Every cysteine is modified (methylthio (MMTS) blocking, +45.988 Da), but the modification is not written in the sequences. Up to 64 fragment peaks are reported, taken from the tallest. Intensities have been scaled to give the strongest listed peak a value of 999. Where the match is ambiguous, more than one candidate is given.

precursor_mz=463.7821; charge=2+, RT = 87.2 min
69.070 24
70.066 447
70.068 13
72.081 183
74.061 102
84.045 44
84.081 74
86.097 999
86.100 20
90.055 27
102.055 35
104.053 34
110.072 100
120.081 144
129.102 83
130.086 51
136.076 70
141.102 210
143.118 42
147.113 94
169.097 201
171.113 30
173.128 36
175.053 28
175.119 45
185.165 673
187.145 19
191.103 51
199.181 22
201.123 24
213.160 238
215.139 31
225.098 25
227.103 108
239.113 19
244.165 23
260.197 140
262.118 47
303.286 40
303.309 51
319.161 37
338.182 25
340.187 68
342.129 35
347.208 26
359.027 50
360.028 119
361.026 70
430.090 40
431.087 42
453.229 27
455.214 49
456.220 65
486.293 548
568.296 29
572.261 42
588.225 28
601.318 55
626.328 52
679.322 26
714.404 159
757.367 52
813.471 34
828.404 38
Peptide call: IVIDPEIK, near certain, 99%
Mass error: +1.3 ppm
Source protein: MAX gene-associated protein (Mga, A2AWL7)
Protein's organism: Mus musculus
Observed mass: 925.550 Da
Explained peaks: imm L/I at 86.097 | a2 at 185.165 | y4 at 486.293 | imm P at 70.066 | b2 at 213.160 | imm V at 72.081 | y6 at 714.404 | y2 at 260.197 | int(PE) at 227.103 | y1 at 147.113 | y1-H2O at 129.102 | imm K-NH3 at 84.081 | int(PEI) at 340.187 | y5 at 601.318 | y1-NH3 at 130.086 | int(IDPE) at 455.214 | imm E-H2O at 84.045 | int(DPE) at 342.129 | imm E at 102.055 | y7 at 813.471

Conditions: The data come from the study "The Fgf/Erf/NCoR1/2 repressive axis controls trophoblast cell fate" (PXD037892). The sample derives from Mus musculus. The sample: strain: TSGFP trophoblast stem cell line; material: trophoblast stem cells; genotype: Tbl1x-3xFlag overexpression; treatment: PD0325901; dose: 3 µM; extract: anti-FLAG co-immunoprecipitation of nuclear extract, on-bead digest; method: Q Exactive HF. The proteins were cleaved with trypsin. How were the ions fragmented? By HCD.